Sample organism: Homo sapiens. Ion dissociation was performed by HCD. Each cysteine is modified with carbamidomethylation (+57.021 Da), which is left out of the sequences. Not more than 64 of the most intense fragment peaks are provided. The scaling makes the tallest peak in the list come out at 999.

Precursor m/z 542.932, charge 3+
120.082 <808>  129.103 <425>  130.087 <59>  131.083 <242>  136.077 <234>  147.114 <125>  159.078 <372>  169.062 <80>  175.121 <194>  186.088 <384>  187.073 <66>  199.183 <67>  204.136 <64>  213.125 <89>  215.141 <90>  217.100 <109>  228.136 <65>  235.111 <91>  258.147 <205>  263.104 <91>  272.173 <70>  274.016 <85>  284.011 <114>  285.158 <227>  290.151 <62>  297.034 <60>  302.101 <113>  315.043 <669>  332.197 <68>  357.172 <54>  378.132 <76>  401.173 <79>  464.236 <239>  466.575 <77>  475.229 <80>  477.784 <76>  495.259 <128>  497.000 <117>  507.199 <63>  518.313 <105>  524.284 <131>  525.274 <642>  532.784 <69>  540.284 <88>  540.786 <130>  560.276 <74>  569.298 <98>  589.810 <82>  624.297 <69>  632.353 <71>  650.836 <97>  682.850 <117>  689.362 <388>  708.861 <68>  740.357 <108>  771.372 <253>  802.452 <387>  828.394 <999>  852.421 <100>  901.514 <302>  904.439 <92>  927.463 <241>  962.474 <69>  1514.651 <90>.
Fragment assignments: 147.114 is y1, 204.136 is y2, 332.197 is y3, 495.259 is y4, 771.372 is y6, 828.394 is y7, 927.463 is y8, 464.236 is y8^2, 129.103 is y1-H2O, 130.087 is y1-NH3, 228.136 is int AVG, 258.147 is int SAV, 120.082 is immonium F, 136.077 is immonium Y
Possible sequences: {"(carb)-RVDQSAVGFEYQGK": "fairly high"}
Modified residues: carbamylation on the N-terminus | Formula: C70H107N21O24 | Calculated mass: 1625.7798 Da | Intensity explained: 35% | Taxon: Homo sapiens | Observed mass: 1625.774 Da | Order not fixed by the main ion series: R1-A6, F9-E10